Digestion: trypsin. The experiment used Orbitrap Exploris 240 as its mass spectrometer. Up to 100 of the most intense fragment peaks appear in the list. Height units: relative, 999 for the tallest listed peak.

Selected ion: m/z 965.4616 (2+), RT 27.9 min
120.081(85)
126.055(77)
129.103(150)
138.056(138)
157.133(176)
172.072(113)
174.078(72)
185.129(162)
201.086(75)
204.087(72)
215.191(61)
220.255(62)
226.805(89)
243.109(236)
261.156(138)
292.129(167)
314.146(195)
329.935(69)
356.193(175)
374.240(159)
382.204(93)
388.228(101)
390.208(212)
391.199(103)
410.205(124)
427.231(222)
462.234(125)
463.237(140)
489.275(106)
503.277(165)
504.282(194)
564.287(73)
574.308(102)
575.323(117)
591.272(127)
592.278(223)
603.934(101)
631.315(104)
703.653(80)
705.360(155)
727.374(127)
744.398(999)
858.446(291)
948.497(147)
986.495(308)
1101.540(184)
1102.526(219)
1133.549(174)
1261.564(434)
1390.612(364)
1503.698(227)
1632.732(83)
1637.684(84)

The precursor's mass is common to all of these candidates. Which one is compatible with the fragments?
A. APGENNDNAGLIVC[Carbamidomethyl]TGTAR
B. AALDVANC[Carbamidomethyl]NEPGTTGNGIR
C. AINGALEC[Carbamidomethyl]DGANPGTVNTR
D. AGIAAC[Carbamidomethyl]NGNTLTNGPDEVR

C

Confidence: 99%
Marked peaks: 157.133 is a2+, 172.072 is internal NG, 185.129 is b2+, 243.109 is internal NGA, 356.193 is b4+, 390.208 is y3+, 410.205 is b5-NH3+, 427.231 is b5+, 489.275 is y4+, 727.374 is y7-NH3+, 744.398 is y7+, 858.446 is y8+, 986.495 is y10+, 1101.540 is y11+, 1261.564 is y12+, 1390.612 is y13+, 1503.698 is y14+